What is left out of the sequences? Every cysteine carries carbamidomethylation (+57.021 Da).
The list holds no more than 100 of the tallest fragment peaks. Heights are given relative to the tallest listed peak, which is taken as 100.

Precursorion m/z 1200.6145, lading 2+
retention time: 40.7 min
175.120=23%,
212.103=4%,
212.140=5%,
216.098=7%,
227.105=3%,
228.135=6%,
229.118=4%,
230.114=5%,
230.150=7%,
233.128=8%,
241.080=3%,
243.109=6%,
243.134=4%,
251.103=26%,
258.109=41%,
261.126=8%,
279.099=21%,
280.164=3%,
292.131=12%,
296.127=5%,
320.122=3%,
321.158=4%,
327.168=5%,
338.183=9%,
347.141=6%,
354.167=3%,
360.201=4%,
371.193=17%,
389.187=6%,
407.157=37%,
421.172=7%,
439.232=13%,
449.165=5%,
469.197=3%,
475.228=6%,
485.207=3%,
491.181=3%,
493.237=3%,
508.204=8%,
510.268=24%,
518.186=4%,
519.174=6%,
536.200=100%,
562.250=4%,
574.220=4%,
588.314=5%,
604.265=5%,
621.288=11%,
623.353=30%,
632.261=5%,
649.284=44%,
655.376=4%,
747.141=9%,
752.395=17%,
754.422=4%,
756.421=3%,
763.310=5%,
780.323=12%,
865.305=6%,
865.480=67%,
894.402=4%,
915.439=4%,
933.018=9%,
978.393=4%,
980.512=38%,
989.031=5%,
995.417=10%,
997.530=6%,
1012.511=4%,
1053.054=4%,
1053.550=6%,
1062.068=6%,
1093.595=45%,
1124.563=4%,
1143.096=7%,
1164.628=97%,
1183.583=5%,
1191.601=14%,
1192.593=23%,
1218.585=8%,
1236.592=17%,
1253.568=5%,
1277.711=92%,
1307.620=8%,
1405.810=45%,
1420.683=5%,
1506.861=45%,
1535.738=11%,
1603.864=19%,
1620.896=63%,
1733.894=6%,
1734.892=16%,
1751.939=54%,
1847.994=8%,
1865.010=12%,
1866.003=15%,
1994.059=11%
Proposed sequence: DYQELMNTKLALDLEIATYR, very strong, 99%
Elemental formula: C106H170N26O35S
Monoisotopic mass: 2399.2043 Da
Precursor mass error: +4.2 ppm
Backbone bonds with an ion: 19 of 19
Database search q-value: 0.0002
Protein: Keratin, type II cytoskeletal 1 (KRT1, P04264)
Location: 464-483
Observed mass: 2399.214 Da
Residues whose order the peaks leave open: none
Ions assigned: 175.120: y1 | 212.140: internal TK-H2O | 216.098: internal NT | 229.118: internal LD | 230.114: internal QE-CO | 230.150: internal TK | 243.134: internal EL | 251.103: a2 | 258.109: internal QE | 279.099: b2 | 292.131: internal YQ | 321.158: y2-NH3 | 338.183: y2 | 347.141: internal MNT | 371.193: internal QEL | 407.157: b3 | 421.172: internal YQE | 439.232: y3 | 493.237: y4-NH3 | 508.204: a4 | 510.268: y4 | 518.186: b4-H2O | 519.174: b4-NH3 | 536.200: b4 | 621.288: a5 | 623.353: y5 | 632.261: b5-NH3 | 649.284: b5 | 752.395: y6 | 780.323: b6 | 865.480: y7 | 933.018: y16 2+ | 978.393: b8-NH3 | 980.512: y8 | 989.031: y17-NH3 2+ | 995.417: b8 | 997.530: y17 2+ | 1053.054: y18-NH3 2+ | 1053.550: y18-NH3 2+ iso1 | 1093.595: y9 | 1143.096: y19 2+ | 1164.628: y10 | 1191.601: precursor-H2O 2+ | 1218.585: b10-H2O | 1236.592: b10 | 1277.711: y11 | 1307.620: b11 | 1405.810: y12 | 1506.861: y13 | 1535.738: b13 | 1603.864: y14-NH3 | 1620.896: y14 | 1751.939: y15 | 1847.994: y16-NH3 | 1865.010: y16 | 1866.003: y16 iso1 | 1994.059: y17

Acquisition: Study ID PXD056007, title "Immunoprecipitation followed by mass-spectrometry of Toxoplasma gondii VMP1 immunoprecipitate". The sample originates from Toxoplasma gondii RH. The sample: strain: RH TIR1; material: tachyzoites grown in human foreskin fibroblasts; genotype: VMP1 auxin-inducible degron, HA-tagged; treatment: no auxin (IAA); time: 48 h post-infection; extract: anti-HA immunoprecipitate. Cleaved with trypsin. Instrument used: Q Exactive HF. Fragmentation used: HCD.